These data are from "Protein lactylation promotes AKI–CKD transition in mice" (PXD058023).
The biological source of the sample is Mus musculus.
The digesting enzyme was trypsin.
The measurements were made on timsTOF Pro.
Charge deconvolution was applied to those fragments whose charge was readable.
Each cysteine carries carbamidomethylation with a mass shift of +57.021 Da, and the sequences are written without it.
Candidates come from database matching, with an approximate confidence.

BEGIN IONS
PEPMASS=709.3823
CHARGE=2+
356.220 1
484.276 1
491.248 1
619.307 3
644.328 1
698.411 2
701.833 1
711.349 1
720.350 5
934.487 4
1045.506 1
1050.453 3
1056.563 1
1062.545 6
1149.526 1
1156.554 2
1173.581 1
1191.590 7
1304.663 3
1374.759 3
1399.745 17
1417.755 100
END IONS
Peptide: LLEQK[hydroxyisobutyryl]TQESQK - 90%
Modifications: hydroxyisobutyrylation on K5
Chemical formula: C60H104N16O23
Theoretical neutral mass: 1416.7460 Da
Intensity explained: 82%
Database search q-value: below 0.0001
Neutral mass: 1416.750 Da
Residues whose order the peaks leave open: S9-K11
Fragment matches: parent 1417.755; y9 1191.590; y8 1062.545; y6 720.350; y7 934.487; y10 1304.663; y5 619.307; b5 698.411; y4 491.248; y9-H2O 1173.581; b4 484.276; b8 1056.563; y10-NH3^2 644.328; b3 356.220